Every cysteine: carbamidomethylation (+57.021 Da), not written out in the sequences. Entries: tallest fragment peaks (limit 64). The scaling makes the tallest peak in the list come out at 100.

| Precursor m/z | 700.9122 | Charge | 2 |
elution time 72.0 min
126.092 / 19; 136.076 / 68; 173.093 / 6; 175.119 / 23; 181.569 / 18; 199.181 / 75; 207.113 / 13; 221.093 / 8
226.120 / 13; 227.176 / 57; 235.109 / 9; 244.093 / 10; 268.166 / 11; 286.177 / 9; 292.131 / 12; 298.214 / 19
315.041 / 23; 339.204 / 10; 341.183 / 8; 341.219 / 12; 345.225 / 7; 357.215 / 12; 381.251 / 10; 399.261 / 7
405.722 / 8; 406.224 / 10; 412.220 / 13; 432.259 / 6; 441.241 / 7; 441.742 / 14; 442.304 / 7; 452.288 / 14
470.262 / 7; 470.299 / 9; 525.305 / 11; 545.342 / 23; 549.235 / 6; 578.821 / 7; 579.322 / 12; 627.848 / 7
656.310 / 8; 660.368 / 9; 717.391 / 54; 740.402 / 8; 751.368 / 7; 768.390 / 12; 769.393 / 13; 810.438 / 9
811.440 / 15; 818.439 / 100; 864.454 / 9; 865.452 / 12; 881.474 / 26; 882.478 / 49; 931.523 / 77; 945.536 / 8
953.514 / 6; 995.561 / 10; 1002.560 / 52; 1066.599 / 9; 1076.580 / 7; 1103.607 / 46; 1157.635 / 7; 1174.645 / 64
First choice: LLATALTGDLSGLR
Confidence: near certain
Mods: none
Calculated mass: 1399.8035 Da
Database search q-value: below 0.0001
Protein's organism: Saccharomyces cerevisiae
Fragment ions:
175.119,y_1
345.225,y_3
432.259,y_4
545.342,y_5
660.368,y_6
717.391,y_7
818.439,y_8
931.523,y_9
1002.560,y_10
1103.607,y_11
1174.645,y_12
227.176,b_2
298.214,b_3
399.261,b_4
470.299,b_5
578.821,y_12-H2O++
381.251,b_4-H2O
452.288,b_5-H2O
199.181,a_2
442.304,a_5
173.093,AT internal
268.166,LAT-H2O internal
286.177,LAT internal
357.215,LATA internal

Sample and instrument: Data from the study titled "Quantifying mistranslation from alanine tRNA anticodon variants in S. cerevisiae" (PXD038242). The sample comes from Saccharomyces cerevisiae. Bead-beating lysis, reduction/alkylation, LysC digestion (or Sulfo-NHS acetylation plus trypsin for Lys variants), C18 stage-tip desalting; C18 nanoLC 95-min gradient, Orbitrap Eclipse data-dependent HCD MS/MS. Recorded for this sample: material: cells; medium: medium lacking leucine and uracil. Cleaved with trypsin. Run on Orbitrap Eclipse, fragmented with HCD.